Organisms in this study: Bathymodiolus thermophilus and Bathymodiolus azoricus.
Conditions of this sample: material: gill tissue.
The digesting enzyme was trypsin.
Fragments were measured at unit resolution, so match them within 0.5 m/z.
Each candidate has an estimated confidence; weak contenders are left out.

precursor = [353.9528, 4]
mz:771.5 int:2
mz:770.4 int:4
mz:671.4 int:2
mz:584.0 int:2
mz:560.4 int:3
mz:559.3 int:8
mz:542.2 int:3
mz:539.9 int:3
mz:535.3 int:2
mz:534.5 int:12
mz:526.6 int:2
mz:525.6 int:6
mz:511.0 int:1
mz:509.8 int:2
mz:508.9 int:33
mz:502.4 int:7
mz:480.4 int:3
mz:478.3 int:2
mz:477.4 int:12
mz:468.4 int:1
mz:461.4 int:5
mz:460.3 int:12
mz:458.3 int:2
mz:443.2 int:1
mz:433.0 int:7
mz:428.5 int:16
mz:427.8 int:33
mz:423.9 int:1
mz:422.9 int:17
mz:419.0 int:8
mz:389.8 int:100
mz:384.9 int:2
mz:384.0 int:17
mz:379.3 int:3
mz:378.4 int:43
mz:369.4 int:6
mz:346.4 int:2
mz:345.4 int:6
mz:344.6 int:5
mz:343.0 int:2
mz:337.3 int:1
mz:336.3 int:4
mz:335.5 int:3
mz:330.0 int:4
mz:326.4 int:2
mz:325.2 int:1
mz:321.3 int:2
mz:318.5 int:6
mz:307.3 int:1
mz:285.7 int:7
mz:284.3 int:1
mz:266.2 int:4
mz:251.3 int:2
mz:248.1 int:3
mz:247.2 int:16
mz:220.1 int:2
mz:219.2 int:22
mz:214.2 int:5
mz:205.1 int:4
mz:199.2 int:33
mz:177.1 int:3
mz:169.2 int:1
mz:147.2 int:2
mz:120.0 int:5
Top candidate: FVVNVVDKDLHK [confident]
Mods: none; Formula: C65H105N17O18; Bonds covered: 8 of 11; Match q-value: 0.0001; Observed mass: 1411.782 Da
What each peak is:
| m/z | ion |
|---|---|
| 147.2 | y1 |
| 199.2 | y3^2+ |
| 219.2 | a2 |
| 247.2 | b2 |
| 266.2 | y2-H2O |
| 378.4 | y6^2+ |
| 384.0 | y10-H2O^3+ or y10-NH3^3+ |
| 389.8 | y10^3+ |
| 422.9 | y11^3+ |
| 427.8 | y7^2+ |
| 460.3 | b4 |
| 461.4 | b4 iso1 |
| 477.4 | y8^2+ |
| 508.9 | b9^2+ |
| 534.5 | y9^2+ |
| 559.3 | b5 |
| 560.4 | b5 iso1 |